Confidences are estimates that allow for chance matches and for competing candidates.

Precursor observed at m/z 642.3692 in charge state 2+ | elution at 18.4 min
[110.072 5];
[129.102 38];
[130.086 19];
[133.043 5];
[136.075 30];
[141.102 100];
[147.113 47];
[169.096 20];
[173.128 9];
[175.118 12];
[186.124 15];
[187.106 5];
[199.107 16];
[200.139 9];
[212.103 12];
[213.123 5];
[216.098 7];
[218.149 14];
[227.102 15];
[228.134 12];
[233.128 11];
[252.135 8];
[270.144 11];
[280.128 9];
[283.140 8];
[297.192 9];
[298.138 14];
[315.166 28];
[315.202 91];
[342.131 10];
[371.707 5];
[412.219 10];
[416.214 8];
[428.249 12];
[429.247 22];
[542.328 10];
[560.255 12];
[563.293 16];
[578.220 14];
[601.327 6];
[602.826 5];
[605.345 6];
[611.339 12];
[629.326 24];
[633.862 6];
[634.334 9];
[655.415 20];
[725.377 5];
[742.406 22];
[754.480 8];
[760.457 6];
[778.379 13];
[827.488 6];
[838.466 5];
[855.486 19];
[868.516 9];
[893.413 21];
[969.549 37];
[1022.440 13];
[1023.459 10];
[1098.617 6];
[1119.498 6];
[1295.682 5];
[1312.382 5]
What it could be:
* K(cam)ETNVLLNPAK (prob. 75%)
* (cam)-KETNVLLNPAK (prob. 15%)
Neutral mass: 1282.724 Da
Fragment ions, taking the likeliest candidate:
y1-H2O 129.10
y1-NH3 130.09
int. PA-CO 141.10
y1 147.11
int. PA 169.10
y2-H2O 200.14
int. NP 212.10
int. TN 216.10
y2 218.15
int. LN 228.13
int. NPA 283.14
y3-H2O 297.19
b2-NH3 298.14
b2 315.17
y3 315.20
b6²⁺ 371.71
y4-NH3 412.22
b3 416.21
b7²⁺ 428.25
y4 429.25
y5 542.33
a5 601.33
b5 629.33
parent-NH3²⁺ 633.86
y6 655.42
b6-NH3 725.38
b6 742.41
y7 754.48
b7-NH3 838.47
b7 855.49
y8 868.52
b8 969.55
y10 1098.62

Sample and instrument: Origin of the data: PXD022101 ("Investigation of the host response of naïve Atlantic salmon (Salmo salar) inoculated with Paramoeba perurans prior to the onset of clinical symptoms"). organism=Salmo salar. Sample details: material: blood serum. The enzyme used for digestion was trypsin. Precursors were fragmented using HCD; instrument: Q Exactive.